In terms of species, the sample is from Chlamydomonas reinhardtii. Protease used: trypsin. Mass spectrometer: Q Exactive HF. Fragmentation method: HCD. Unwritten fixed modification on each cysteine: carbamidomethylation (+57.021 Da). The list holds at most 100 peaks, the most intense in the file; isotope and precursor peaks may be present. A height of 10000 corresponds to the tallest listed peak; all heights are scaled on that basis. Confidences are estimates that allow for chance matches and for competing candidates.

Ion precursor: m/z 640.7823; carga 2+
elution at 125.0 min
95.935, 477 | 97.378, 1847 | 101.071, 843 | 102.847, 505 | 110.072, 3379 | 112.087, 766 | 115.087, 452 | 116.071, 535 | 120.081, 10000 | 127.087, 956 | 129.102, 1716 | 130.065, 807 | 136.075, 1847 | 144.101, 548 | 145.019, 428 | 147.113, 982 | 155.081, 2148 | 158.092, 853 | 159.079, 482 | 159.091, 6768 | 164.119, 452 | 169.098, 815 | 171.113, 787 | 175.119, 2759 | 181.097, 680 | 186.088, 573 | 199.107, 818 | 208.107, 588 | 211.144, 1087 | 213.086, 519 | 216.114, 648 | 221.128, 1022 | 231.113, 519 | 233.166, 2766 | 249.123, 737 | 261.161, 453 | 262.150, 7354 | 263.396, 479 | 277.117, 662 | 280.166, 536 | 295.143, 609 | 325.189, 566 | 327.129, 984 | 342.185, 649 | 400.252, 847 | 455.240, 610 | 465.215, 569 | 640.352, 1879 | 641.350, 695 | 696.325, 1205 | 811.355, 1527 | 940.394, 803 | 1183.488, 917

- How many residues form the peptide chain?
  It contains 11 residues.

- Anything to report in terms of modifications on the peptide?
  No, none.

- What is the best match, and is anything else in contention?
  1. PGWEDYVGDSR, probability 99%

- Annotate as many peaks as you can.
  262.150 y2
159.091 imm W
175.119 y1
155.081 b2
136.075 imm Y
811.355 y7
696.325 y6
127.087 a2
1183.488 y10
158.092 y1-NH3
940.394 y8
112.087 imm R-NH3

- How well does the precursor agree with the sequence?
  Error +2.4 ppm vs. calculated m/z 640.7807.